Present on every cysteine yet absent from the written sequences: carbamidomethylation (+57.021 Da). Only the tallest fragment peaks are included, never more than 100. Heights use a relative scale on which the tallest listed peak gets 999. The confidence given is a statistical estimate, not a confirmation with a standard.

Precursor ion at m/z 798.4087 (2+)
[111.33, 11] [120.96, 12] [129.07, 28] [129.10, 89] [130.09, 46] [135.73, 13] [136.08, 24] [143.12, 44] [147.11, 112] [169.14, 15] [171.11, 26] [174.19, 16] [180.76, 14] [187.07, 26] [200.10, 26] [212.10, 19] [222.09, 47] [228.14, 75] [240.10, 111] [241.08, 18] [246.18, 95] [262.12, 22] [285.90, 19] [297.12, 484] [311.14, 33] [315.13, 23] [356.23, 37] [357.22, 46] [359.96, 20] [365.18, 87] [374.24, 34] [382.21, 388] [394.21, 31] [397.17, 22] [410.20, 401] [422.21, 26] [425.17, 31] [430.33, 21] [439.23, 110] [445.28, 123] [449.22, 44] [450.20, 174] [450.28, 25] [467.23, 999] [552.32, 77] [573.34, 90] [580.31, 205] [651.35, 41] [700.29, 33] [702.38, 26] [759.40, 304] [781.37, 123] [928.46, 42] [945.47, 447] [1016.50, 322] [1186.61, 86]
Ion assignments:
- 467.23: b5
- 297.12: b3
- 945.47: y9
- 410.20: b4
- 382.21: a4
- 1016.50: y10
- 759.40: y7
- 580.31: b6
- 450.20: b5-NH3
- 445.28: y4
- 147.11: y1
- 240.10: b2
- 439.23: a5
- 246.18: y2
- 573.34: y5
- 129.10: y1-H2O
- 1186.61: y12
- 228.14: internal-QV
- 222.09: b2-H2O
- 130.09: y1-NH3
- 357.22: y3-NH3
- 143.12: internal-GL-CO
- 449.22: b5-H2O
- 651.35: b7
- 356.23: y3-H2O
- 374.24: y3
- 129.07: internal-AG
- 187.07: internal-GE
- 702.38: y6
- 171.11: internal-GL
- 200.10: internal-QA
- 315.13: internal-GEQ
- 212.10: a2
Candidate sequences:
1. [-17.0265]-QQGLGLAGEGEQAQVK (99%)
Modified residues: cyclisation to pyroglutamate on the N-terminus | Elemental formula: C67H110N20O25 | Calculated mass: 1594.7951 Da | Error: +4.9 ppm | Source protein: Transcription factor E4F1 (E4F1, Q66K89) | Protein positions: 168-183 | Residues whose order the peaks leave open: Q1-Q2, G8-E9

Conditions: The sample was sourced from Homo sapiens. Enzymatic digestion was performed using trypsin. Fragmentation | HCD.